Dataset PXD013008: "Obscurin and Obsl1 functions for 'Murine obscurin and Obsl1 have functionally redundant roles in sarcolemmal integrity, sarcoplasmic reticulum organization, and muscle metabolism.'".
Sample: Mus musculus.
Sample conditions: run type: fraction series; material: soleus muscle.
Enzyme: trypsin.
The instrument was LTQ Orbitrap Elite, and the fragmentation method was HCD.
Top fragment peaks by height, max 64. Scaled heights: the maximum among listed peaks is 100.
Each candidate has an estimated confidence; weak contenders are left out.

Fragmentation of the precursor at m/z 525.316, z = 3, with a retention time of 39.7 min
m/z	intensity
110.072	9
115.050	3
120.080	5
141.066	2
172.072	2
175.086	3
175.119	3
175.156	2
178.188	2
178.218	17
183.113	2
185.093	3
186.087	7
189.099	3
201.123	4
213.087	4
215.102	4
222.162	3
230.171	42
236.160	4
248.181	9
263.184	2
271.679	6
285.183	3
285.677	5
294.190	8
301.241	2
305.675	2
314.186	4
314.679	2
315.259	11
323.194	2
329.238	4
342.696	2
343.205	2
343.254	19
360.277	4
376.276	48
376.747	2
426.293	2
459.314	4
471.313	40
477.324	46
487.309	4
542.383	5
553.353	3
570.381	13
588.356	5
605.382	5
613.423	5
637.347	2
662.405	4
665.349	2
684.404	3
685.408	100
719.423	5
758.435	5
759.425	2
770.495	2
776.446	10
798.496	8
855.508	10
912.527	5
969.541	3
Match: (+229.16)-IQVDIGGGQTK(+229.16)
P(correct): 99%
Mods: a TMT 6/10/11-plex tag on the N-terminus and a TMT 6/10/11-plex tag on K11 | Molecular formula: C63[13C]8H122N16[15N]2O21 | Theoretical neutral mass: 1572.9241 Da | Bonds covered: 10 of 10 | Protein: Endoplasmic reticulum chaperone BiP (Hspa5, P20029) | Location: 129-139 | Species: Mus musculus | Precursor neutral mass: 1572.926 Da | Cleavage: one end was not made by the enzyme | Order taken from the database: none
Annotation: 115.05 = int(GG), 172.07 = int(GGG), 186.09 = int(GQ), 215.10 = int(VD), 230.17 = cleaved tag, 294.19 = y3-H2O++, 315.26 = a1, 323.19 = y4-NH3++, 343.25 = b1, 376.28 = y1, 459.31 = y2-H2O, 471.31 = b2, 477.32 = y2, 542.38 = a3, 553.35 = b3-NH3, 570.38 = b3, 588.36 = y3-NH3, 605.38 = y3, 662.41 = y4, 685.41 = b4, 719.42 = y5, 758.44 = y6-H2O, 759.43 = y6-NH3, 770.50 = a5, 776.45 = y6, 798.50 = b5, 855.51 = b6, 912.53 = b7